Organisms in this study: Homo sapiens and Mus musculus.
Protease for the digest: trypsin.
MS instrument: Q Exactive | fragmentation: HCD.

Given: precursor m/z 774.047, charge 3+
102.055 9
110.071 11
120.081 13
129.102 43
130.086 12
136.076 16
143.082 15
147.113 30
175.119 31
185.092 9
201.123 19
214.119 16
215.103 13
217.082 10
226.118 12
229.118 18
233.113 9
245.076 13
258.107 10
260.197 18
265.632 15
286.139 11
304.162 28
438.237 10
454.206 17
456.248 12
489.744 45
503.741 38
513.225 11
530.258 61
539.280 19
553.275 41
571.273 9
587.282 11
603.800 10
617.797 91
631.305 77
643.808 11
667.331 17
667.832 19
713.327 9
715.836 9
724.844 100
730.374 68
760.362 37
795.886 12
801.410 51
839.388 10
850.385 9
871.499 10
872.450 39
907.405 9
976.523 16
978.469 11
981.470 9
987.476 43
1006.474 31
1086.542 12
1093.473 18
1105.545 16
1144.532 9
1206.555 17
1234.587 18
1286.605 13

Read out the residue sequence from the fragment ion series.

The precursor m/z of 774.047 at charge 3+ translates to a neutral mass of 2319.119 Da.

y-ion ladder, read starting at the C-terminus, from H2O plus a proton (19.018):
y1 175.119: +156.101 = R
y2 304.162: +129.043 = E
y4 530.258: +226.096 = possibly E + P (order not shown)
y5 631.305: +101.047 = T
y6 730.374: +99.069 = V
y7 801.410: +71.036 = A
y8 872.450: +71.040 = A
y9 987.476: +115.026 = D
y10 1086.542: +99.066 = V
Going from the last y ion to the whole peptide (MH+): 1233.58 = a stretch that the mass alone does not identify

b series read N-terminus first; origin at a proton (1.007):
b 713.327: +712.320 = a stretch that the mass alone does not identify
b 850.385: +137.058 = H
b 907.405: +57.020 = G
b 1006.474: +99.069 = V
b 1105.545: +99.071 = V
b 1234.587: +129.042 = E

Partial sequence: {712.320}HGVVEVDAAVT{226.096}ER.

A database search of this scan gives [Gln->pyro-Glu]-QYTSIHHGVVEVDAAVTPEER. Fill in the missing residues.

The gap of 712.320 is [Gln->pyro-Glu]-QYTSIH, calculated 712.318.
The gap of 226.096 is PE, calculated 226.095.
Total: 2319.113 Da calculated, 2319.119 Da from the precursor.

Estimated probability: 99%
Annotation:
imm(E)	102.055
imm(H)	110.071
imm(Y)	136.076
internal-AA	143.082
y_1	175.119
internal-SI	201.123
internal-VD	215.103
internal-VE	229.118
internal-DAA	258.107
y_4^2	265.632
internal-VDA	286.139
y_2	304.162
b_8^2	454.206
b_9^2	503.741
y_4-17	513.225
y_4	530.258
b_10^2	553.275
b_11^2	617.797
y_5	631.305
b_12^2	667.331
b_12^2+i	667.832
b_6	713.327
b_13-18^2	715.836
b_13^2	724.844
y_6	730.374
b_14^2	760.362
b_15^2	795.886
y_7	801.410
b_7	850.385
y_8	872.450
b_8	907.405
y_9	987.476
b_9	1006.474
y_10	1086.542
b_10	1105.545
b_11	1234.587